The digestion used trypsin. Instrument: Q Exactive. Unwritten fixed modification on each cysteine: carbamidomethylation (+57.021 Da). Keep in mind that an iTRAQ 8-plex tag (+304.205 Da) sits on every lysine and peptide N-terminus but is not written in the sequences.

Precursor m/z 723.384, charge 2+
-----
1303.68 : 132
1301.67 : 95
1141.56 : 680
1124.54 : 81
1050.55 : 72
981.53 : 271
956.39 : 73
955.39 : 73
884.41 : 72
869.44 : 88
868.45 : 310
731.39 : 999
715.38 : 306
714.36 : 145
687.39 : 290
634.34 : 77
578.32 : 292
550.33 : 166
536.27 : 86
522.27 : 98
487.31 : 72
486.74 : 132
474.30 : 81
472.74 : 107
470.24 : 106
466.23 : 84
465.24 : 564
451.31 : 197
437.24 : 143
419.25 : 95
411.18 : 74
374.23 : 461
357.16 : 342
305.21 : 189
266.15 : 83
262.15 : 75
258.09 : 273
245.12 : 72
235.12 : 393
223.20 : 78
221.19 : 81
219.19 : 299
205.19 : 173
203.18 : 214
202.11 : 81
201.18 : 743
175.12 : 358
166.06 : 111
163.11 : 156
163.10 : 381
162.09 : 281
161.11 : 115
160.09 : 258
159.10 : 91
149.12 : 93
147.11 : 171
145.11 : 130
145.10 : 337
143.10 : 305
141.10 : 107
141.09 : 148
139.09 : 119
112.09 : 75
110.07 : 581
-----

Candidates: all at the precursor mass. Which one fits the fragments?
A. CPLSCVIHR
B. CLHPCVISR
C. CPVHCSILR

B = CLHPCVISR. Matches among the b and y ions: 3 for A, 12 for B and 3 for C.

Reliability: confident
Fragment ions: imm H = 110.07, imm R-NH3 = 112.09, y1+ = 175.12, y2-NH3+ = 245.12, y2+ = 262.15, internal-PCV = 357.16, a1+ = 437.24, b1+ = 465.24, internal-PCVI = 470.24, y4+ = 474.30, b5++ = 486.74, b6++ = 536.27, a2+ = 550.33, b2+ = 578.32, y5+ = 634.34, a3+ = 687.39, y6-NH3+ = 714.36, b3+ = 715.38, y6+ = 731.39, y7+ = 868.45, y8+ = 981.53